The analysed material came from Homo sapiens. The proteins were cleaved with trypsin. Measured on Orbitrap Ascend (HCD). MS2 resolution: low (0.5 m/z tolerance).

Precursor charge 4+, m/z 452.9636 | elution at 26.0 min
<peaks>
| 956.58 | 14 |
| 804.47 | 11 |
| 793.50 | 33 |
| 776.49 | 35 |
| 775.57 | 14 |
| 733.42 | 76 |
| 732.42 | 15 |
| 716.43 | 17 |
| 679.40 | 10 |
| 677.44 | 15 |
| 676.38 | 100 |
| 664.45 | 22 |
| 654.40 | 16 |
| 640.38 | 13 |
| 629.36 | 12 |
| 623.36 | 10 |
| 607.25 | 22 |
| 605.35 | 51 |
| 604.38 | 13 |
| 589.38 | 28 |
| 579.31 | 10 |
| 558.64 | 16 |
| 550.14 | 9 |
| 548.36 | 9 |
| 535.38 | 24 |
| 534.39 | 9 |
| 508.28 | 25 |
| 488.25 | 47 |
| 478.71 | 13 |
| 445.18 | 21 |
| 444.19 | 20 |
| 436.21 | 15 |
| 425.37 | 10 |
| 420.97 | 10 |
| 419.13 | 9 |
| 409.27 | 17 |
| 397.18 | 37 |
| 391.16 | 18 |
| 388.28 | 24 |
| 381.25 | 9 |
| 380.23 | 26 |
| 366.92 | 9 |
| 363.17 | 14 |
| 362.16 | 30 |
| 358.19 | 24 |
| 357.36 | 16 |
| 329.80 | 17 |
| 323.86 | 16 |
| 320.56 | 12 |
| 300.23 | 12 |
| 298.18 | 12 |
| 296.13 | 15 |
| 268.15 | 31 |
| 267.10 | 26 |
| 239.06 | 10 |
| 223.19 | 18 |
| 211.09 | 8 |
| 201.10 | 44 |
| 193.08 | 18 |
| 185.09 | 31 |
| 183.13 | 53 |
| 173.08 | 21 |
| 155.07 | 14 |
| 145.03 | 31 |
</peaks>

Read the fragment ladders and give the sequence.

The neutral mass calculated from the precursor m/z 452.9636 and charge 4+ is 1807.825 Da.

y series, C-terminal end first, starting from the mass of water plus a proton (19.018):
y 185.09: +166.07 = a gap, left open
y 300.23: +115.14 = D
y 436.21: +135.98 = a gap, left open
y 535.38: +99.17 = V
y 664.45: +129.07 = E
y 793.50: +129.05 = E
y 956.58: +163.08 = Y
The whole peptide (MH+) lies 852.25 above the last y ion, matching a gap, left open

b ladder (N-terminus first), start = proton (1.007):
b2 267.10: +266.09 = perhaps E + H (order unknown)
b3 380.23: +113.13 = L/I
b4 508.28: +128.05 = K/Q
b5 579.31: +71.03 = A

Given the precursor mass, the b ion at 579.31 and the y ion at 956.58 break bonds that are 273.95 apart: perhaps C(+57.02) + N, or H + H (order unknown)

Partial sequence: (266.09 Da)L(K/Q)A(273.95 Da)YEEV(135.98 Da)D(166.07 Da). L = Leu or Ile.

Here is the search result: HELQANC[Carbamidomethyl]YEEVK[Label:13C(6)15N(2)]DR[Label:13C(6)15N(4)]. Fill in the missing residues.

HE weighs 266.102, for the gap of 266.09.
NC[Carbamidomethyl] weighs 274.074, for the gap of 273.95.
K[Label:13C(6)15N(2)] weighs 136.109, for the gap of 135.98.
R[Label:13C(6)15N(4)] weighs 166.109, for the gap of 166.07.
The peptide's calculated mass is 1807.828 Da.

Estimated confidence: confident
Assignments:
m/z 185.09: y(1)
m/z 239.06: a(2)
m/z 267.10: b(2)
m/z 268.15: y(4)(2+)
m/z 300.23: y(2)
m/z 380.23: b(3)
m/z 381.25: b(3)+i
m/z 397.18: y(6)(2+)
m/z 436.21: y(3)
m/z 478.71: y(7)(2+)
m/z 508.28: b(4)
m/z 535.38: y(4)
m/z 579.31: b(5)
m/z 664.45: y(5)
m/z 676.38: b(6)-NH3
m/z 677.44: b(6)-NH3+i
m/z 793.50: y(6)
m/z 956.58: y(7)